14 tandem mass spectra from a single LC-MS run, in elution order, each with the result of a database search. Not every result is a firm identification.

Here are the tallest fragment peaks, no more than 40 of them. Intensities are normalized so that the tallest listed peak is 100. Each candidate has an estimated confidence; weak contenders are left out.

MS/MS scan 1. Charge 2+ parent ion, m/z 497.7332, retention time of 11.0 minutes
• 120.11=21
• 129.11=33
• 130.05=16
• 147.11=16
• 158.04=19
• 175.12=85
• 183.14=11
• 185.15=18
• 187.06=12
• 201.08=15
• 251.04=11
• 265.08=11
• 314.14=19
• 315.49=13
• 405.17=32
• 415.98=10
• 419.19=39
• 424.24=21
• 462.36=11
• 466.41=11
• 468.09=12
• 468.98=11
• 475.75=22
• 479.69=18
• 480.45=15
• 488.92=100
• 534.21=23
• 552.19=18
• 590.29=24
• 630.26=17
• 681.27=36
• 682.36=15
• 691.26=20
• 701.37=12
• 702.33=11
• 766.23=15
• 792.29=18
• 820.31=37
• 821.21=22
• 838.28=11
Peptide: (fo)-ERFETER
ID confidence: 55%
Other candidates: none of these, probability 45%
Fragment matches:
y1: 175.12
y3: 405.17
y4: 534.21
y5: 681.27
y6++: 419.19
b1: 158.04
b2: 314.14
b4: 590.29
b5: 691.26
b6: 820.31
a6: 792.29
prec-H2O++: 488.92
immonium F: 120.11
y5 iso1: 682.36
b6 iso1: 821.21

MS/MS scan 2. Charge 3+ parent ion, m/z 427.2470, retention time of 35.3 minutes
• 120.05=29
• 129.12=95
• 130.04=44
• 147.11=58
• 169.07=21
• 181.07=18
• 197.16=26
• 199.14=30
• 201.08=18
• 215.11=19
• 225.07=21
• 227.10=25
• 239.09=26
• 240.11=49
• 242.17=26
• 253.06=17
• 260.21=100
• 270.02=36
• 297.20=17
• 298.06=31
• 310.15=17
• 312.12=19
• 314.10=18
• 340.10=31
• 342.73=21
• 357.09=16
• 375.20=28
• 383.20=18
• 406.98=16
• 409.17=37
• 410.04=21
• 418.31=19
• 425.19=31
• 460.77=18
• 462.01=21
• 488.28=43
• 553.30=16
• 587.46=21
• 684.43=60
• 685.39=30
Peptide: E(-h2o)DLQKPVLDLK
ID confidence: 50%
Other candidates: ED(-h2o)LQKPVLDLK, probability 35%; none of these, probability 15%
The site of the modification is ambiguous.
Species: Homo sapiens
Fragment matches (top candidate):
y1: 147.11
y2: 260.21
y3: 375.20
y4: 488.28
y5: 587.46
y6: 684.43
y6++: 342.73
y7++: 406.98
b2: 227.10
b3: 340.10
y1-H2O: 129.12
y2-H2O: 242.17
a2: 199.14
a3: 312.12
y6 iso1: 685.39

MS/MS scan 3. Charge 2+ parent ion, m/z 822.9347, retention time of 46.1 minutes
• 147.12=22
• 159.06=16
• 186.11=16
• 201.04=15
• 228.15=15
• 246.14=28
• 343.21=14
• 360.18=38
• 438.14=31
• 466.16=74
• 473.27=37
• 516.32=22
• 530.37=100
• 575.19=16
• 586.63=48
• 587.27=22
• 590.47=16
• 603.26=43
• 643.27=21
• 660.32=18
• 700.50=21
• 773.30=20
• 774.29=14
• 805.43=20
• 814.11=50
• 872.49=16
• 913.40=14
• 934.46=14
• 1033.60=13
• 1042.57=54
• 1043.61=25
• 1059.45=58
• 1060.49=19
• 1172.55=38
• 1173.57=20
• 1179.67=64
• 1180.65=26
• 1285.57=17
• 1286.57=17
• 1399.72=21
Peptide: (fo)-NWHHGLSAQILNVK
ID confidence: 85%
Other candidates: none of these, probability 15%
Chemical formula: C74H113N23O20; Matched intensity: 84%; Bond coverage: 9 of 13; Species: Homo sapiens
Fragment matches:
y1: 147.12
y2: 246.14
y3: 360.18
y4: 473.27
y8: 872.49
y10: 1042.57
y11: 1179.67
y11++: 590.47
b3: 466.16
b4: 603.26
b5: 660.32
b6: 773.30
b9: 1059.45
b9++: 530.37
b10: 1172.55
b11: 1285.57
b12: 1399.72
b12++: 700.50
y2-H2O: 228.15
y3-NH3: 343.21
b8-H2O: 913.40
a3: 438.14
a4: 575.19
b5-NH3 or b11++: 643.27
prec-H2O++: 814.11
immonium W: 159.06
y10 iso1: 1043.61
b9 iso1: 1060.49
b10 iso1: 1173.57
y11 iso1: 1180.65
b11 iso1: 1286.57

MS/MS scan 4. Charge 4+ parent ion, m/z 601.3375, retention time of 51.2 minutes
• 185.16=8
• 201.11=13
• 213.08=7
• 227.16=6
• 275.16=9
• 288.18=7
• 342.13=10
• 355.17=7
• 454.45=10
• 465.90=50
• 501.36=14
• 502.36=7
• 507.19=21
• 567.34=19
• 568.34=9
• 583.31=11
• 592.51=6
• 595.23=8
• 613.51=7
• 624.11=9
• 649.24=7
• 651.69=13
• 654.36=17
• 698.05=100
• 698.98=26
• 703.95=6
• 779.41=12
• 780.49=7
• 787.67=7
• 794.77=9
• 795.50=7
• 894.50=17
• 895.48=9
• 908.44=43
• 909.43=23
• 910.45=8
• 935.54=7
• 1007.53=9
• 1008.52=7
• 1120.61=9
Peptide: KPEVLPDEVPEALREVVPEKK as its M+1 isotope
ID confidence: 99%
Chemical formula: C108H181N27O34; Matched intensity: 57%; Bond coverage: 9 of 20; Species: Homo sapiens
Fragment matches:
y2: 275.16
y4: 501.36
y11++: 649.24
y12++: 698.05
y12+++: 465.90
b3: 355.17
b5: 567.34
b7: 779.41
b8: 908.44
b9: 1007.53
b14++: 787.67
y5-NH3: 583.31
b5 iso1: 568.34
b7 iso1: 780.49
b8 iso1: 909.43
b9 iso1: 1008.52

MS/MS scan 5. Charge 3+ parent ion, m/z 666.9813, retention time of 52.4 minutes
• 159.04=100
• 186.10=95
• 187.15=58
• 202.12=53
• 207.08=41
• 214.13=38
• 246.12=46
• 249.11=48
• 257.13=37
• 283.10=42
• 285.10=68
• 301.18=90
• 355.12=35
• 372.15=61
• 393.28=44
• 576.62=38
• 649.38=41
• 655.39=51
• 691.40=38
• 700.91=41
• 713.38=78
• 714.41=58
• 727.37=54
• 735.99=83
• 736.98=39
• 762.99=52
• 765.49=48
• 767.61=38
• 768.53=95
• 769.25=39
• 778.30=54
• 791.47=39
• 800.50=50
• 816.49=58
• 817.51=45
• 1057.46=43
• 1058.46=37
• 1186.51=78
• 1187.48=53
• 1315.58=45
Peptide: VSNVAGGVEC(gsh)SANLFVK
ID confidence: 90%
Chemical formula: C83H135N23O30S2; Matched intensity: 27%; Bond coverage: 7 of 16; Species: Homo sapiens
Fragment matches:
y2: 246.12
y3: 393.28
y6: 691.40
y8: 1186.51
y9: 1315.58
y13++: 800.50
b3: 301.18
b3-H2O: 283.10
a2: 159.04
y8 iso1: 1187.48

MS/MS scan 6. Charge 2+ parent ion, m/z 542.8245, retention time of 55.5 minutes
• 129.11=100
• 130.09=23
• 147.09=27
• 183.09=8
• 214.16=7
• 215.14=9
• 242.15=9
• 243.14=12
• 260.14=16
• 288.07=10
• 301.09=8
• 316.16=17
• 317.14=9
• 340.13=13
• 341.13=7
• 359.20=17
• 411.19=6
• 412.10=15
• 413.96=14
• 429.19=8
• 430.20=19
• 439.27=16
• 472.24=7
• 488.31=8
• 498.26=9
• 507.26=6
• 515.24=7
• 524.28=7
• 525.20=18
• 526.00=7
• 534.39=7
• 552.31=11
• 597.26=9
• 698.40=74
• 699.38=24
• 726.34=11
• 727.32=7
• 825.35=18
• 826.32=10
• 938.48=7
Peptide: E(-h2o)FKPIEVLK
ID confidence: 85%
Other candidates: none of these, probability 15%
Chemical formula: C53H85N11O13; Matched intensity: 60%; Bond coverage: 7 of 8; Species: Homo sapiens
Fragment matches:
y1: 147.09
y2: 260.14
y4: 488.31
y5++: 301.09
y6: 698.40
y7++: 413.96
b5: 597.26
b6: 726.34
b7: 825.35
b8: 938.48
y1-H2O: 129.11
y2-H2O: 242.15
y2-NH3: 243.14
y3 or a3: 359.20
y6 iso1: 699.38
b6 iso1: 727.32
b7 iso1: 826.32

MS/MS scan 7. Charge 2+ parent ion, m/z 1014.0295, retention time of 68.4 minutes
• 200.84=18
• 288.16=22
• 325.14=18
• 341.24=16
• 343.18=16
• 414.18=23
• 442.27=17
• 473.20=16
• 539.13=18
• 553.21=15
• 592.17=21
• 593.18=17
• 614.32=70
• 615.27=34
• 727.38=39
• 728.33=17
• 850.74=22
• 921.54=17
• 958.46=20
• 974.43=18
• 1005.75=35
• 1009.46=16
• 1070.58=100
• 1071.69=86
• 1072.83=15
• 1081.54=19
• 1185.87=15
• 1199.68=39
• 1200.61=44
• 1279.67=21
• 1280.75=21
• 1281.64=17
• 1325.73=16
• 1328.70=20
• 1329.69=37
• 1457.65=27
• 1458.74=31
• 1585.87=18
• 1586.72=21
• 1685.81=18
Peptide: K(fo)GEVQEEEPFVLPLTQR
ID confidence: 65%
Other candidates: (fo)-KGEVQEEEPFVLPLTQR, probability 20%; none of these, probability 15%
The site of the modification is ambiguous.
Species: Homo sapiens
Fragment matches (top candidate):
y5: 614.32
y6: 727.38
y9: 1070.58
y10: 1199.68
y11: 1328.70
y12: 1457.65
y13: 1585.87
b3: 343.18
b4: 442.27
b3-H2O: 325.14
b5-NH3: 553.21
a4: 414.18
y5 iso1: 615.27
y6 iso1: 728.33
y9 iso1: 1071.69
y13 iso1: 1586.72

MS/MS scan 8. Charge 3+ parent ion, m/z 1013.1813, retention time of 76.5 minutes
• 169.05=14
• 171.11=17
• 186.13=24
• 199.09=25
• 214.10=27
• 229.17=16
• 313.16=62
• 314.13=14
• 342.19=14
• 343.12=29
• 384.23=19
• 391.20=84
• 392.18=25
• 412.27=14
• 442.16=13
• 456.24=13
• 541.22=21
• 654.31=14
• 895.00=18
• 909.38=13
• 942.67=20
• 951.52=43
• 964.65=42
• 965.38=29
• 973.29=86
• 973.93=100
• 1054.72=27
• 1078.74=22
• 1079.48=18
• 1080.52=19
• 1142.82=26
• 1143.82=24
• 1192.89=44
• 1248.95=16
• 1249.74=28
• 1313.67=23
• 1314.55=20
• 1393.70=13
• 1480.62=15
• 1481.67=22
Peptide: no confident match

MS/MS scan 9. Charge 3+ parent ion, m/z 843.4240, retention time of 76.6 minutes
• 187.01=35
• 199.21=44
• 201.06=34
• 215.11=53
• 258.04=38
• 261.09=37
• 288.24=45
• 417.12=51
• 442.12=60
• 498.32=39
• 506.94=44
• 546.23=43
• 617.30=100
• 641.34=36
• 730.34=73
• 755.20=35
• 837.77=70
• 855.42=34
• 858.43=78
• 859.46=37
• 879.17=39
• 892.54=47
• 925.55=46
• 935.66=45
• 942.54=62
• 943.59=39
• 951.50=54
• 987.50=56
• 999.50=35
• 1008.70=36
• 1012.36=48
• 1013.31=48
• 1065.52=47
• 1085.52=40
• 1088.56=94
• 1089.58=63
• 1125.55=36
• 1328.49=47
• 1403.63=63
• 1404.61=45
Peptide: (fo)-ENKNLQQEISDLTEQIAEGGKR
ID confidence: 80%
Other candidates: ENK(fo)NLQQEISDLTEQIAEGGKR, probability 5%; none of these, probability 15%
The site of the modification is ambiguous.
Fragment matches (top candidate):
y4: 417.12
y5: 546.23
y6: 617.30
y7: 730.34
y8: 858.43
y9: 987.50
y10: 1088.56
y13: 1403.63
y17++: 951.50
y19++: 1065.52
b6: 755.20
b7++: 442.12
b8: 1012.36
b9: 1125.55
y8 iso1: 859.46
y10 iso1: 1089.58
y13 iso1: 1404.61

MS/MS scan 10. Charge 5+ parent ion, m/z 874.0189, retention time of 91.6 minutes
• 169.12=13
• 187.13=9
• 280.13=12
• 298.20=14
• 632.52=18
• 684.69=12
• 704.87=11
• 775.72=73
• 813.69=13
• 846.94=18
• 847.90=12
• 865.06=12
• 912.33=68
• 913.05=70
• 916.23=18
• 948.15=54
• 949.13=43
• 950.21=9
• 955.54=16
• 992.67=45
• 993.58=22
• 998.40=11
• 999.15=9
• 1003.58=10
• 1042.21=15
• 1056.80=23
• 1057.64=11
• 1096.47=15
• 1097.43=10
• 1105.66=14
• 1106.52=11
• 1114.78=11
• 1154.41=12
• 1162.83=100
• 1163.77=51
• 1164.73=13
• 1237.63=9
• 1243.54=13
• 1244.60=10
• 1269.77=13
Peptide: LN(deam)EIDFYEAFMEEPVTIPDKPNSEEEIVNFVEEHRR
ID confidence: 45%
Other candidates: LNEIDFYEAFMEEPVTIPDKPNSEEEIVNFVEEHRR as its M+1 isotope, probability 35%; none of these, probability 20%
A deamidated peptide is hard to tell from a heavier isotope of the unmodified one.
Fragment matches (top candidate):
y16++: 992.67
y17++: 1056.80
y19++: 1162.83
y19+++: 775.72
y21++: 1269.77
y21+++: 846.94
y23+++: 912.33
y25+++: 998.40
y26+++: 1042.21
b9: 1096.47
b10: 1243.54
y7-NH3 or y24+++: 955.54
b9 iso1: 1097.43
b10 iso1: 1244.60

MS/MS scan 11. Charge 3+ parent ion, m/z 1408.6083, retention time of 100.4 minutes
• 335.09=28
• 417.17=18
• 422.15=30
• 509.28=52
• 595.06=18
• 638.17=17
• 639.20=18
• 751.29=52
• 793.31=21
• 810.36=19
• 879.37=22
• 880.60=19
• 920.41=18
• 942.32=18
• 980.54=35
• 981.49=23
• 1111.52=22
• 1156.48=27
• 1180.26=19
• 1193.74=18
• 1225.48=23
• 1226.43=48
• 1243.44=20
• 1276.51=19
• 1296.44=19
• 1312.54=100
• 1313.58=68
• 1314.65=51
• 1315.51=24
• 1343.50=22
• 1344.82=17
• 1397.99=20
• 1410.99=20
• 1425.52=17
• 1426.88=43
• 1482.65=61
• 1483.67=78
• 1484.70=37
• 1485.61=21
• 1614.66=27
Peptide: FASMSAQSMSSMQESFVEM(ox)SSSSFMGISNMTQLESSTSK as its M+3 isotope
ID confidence: 30%
Other candidates: FASMSAQSMSSM(ox)QESFVEMSSSSFMGISNMTQLESSTSK as its M+3 isotope, probability 20%; FASMSAQSMSSMQESFVEMSSSSFM(ox)GISNMTQLESSTSK as its M+3 isotope, probability 20%; FASMSAQSM(ox)SSMQESFVEMSSSSFMGISNMTQLESSTSK as its M+3 isotope, probability 10%; none of these, probability 20%
The site of the modification is ambiguous.
Fragment matches (top candidate):
y3: 335.09
y4: 422.15
y5: 509.28
y6: 638.17
y7: 751.29
y8: 879.37
y9: 980.54
y10: 1111.52
y11: 1225.48
y12: 1312.54
y13: 1425.52
y14: 1482.65
b6: 595.06
b8: 810.36
b8-NH3: 793.31
y9 iso1: 981.49
y12 iso1: 1313.58

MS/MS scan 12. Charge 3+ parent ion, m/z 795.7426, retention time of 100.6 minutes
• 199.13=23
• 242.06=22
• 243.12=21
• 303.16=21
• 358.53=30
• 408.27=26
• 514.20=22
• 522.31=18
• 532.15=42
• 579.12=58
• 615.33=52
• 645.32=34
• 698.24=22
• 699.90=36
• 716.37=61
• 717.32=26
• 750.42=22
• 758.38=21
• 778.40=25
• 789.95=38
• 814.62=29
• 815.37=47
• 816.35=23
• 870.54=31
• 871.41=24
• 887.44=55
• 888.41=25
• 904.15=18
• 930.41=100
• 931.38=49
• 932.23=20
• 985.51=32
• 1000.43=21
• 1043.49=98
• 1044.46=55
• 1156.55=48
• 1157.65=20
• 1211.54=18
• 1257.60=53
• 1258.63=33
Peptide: (fo)-MEKDLLELQTLIDVHFEQR
ID confidence: 60%
Other candidates: none of these, probability 40%
Fragment matches:
y2: 303.16
y5: 716.37
y6: 815.37
y6++: 408.27
y7: 930.41
y8: 1043.49
y8++: 522.31
y9: 1156.55
y10: 1257.60
y13++: 814.62
y16++: 985.51
y17+++: 699.90
b4: 532.15
b5: 645.32
b6: 758.38
b7: 887.44
b8: 1000.43
b10++: 615.33
b15++: 904.15
y5-H2O: 698.24
b4-H2O: 514.20
b10-H2O: 1211.54
y4 or y9++: 579.12
prec-H2O+++: 789.95
y5 iso1: 717.32
y6 iso1: 816.35
b7 iso1: 888.41
y7 iso1: 931.38
y8 iso1: 1044.46
y9 iso1: 1157.65
y10 iso1: 1258.63

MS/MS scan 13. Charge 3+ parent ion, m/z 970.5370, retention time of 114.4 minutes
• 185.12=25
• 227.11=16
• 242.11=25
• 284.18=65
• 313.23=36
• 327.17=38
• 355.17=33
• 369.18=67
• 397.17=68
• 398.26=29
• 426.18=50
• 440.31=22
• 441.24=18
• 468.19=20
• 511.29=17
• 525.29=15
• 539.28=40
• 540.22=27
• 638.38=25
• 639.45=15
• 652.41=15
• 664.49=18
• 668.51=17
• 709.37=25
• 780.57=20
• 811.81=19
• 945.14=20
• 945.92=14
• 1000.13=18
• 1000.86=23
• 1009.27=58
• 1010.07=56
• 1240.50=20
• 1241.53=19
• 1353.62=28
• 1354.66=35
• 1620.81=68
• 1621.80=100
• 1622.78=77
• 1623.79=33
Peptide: IAVALAVAAIPEGLPAVITTC(gsh)LALGTR
ID confidence: 35%
Other candidates: none of these, probability 65%
Fragment matches:
y9: 1240.50
y10: 1353.62
y13: 1620.81
y17++: 1009.27
b2: 185.12
b3: 284.18
b4: 355.17
b5: 468.19
b6: 539.28
b7: 638.38
b8: 709.37
b9: 780.57
y17-H2O++: 1000.13
a4: 327.17
a5: 440.31
a6: 511.29
y9 iso1: 1241.53

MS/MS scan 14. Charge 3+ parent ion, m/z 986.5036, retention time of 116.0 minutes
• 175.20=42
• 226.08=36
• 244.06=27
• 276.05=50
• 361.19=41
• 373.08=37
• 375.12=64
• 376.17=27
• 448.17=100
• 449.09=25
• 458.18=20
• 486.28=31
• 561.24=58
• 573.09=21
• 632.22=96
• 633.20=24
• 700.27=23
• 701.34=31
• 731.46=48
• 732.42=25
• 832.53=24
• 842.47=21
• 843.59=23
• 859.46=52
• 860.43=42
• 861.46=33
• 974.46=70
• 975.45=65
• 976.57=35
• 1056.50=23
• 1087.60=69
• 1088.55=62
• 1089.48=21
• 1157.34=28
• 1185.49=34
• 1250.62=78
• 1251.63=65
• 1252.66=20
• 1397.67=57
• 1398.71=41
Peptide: QFVPQFISQLQNEFYLDQVALSWR as its M+1 isotope
ID confidence: 75%
Other candidates: none of these, probability 25%
Fragment matches:
y1: 175.20
y2: 361.19
y3: 448.17
y4: 561.24
y5: 632.22
y6: 731.46
y7: 859.46
y8: 974.46
y9: 1087.60
y10: 1250.62
y11: 1397.67
b2: 276.05
b3: 375.12
a7: 832.53
b7-H2O or y7-NH3: 842.47
y3 iso1: 449.09
y5 iso1: 633.20
y6 iso1: 732.42
y10 iso1: 1251.63
y11 iso1: 1398.71

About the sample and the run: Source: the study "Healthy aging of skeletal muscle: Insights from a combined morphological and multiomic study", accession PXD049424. The sample material stems from Homo sapiens. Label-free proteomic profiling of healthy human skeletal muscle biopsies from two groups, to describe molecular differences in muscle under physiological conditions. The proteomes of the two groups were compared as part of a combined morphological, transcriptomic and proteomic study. Conditions of this sample: material: skeletal muscle biopsy; clinical group: healthy (no neuromuscular disorder); extract: whole tissue protein lysate, tryptic digest. The peptides result from digestion with trypsin. Instrument: Orbitrap Fusion Lumos, HCD. Fragment m/z values are accurate only to about 0.5.